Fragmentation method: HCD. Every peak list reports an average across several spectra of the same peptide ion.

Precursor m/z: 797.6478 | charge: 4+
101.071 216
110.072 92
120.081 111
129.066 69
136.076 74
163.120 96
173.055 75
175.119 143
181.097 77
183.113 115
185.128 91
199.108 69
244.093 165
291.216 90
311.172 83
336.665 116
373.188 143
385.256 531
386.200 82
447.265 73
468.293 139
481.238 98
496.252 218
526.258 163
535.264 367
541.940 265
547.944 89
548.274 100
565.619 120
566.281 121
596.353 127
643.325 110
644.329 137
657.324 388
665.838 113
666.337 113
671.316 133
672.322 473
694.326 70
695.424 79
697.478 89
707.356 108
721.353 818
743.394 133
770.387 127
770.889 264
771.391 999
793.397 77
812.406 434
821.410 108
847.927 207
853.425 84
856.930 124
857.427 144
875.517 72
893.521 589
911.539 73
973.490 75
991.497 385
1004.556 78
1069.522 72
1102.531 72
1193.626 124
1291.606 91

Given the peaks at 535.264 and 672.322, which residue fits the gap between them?
The gap equals 137.058 and corresponds to histidine (H), which has a residue mass of 137.059.

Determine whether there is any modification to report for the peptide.
Yes, an iTRAQ 4-plex tag on the N-terminus and phosphorylation on T25.

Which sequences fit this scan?
* (itraq4)-FGGEHVPNSPFQVTALAGDQPTVQT(ph)PLR, very high

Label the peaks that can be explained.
{"101.071": "Q immonium", "110.072": "H immonium", "120.081": "F immonium", "129.066": "int AG", "173.055": "int GD", "175.119": "y1", "181.097": "int PT-H2O", "185.128": "int AL", "199.108": "int PT", "244.093": "int DQ", "311.172": "int VPN", "336.665": "b5^2", "373.188": "int PFQ", "385.256": "y3", "386.200": "b6^2", "447.265": "y8-H3PO4^2", "468.293": "y4-H3PO4", "496.252": "y8^2", "526.258": "b9-H2O^2", "535.264": "b4", "596.353": "y5-H3PO4", "644.329": "a5", "657.324": "b11^2", "671.316": "int PNSPFQ", "672.322": "b5", "694.326": "y5", "695.424": "y6-H3PO4", "721.353": "b12^2", "743.394": "a6", "770.889": "b13^2", "771.391": "b6", "793.397": "y6", "812.406": "b14-H2O^2", "821.410": "b14^2", "847.927": "b15-H2O^2", "856.930": "b15^2", "857.427": "b15^2 13C", "893.521": "y8-H3PO4", "973.490": "y8-H2O", "991.497": "y8", "1069.522": "b9", "1102.531": "y9-NH3", "1193.626": "y11-H3PO4", "1291.606": "y11"}

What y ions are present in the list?
y1, y3, y5, y6, y8 and y11.

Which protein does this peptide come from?
Filamin-A (Flna, Q8BTM8), residues 1726 to 1753.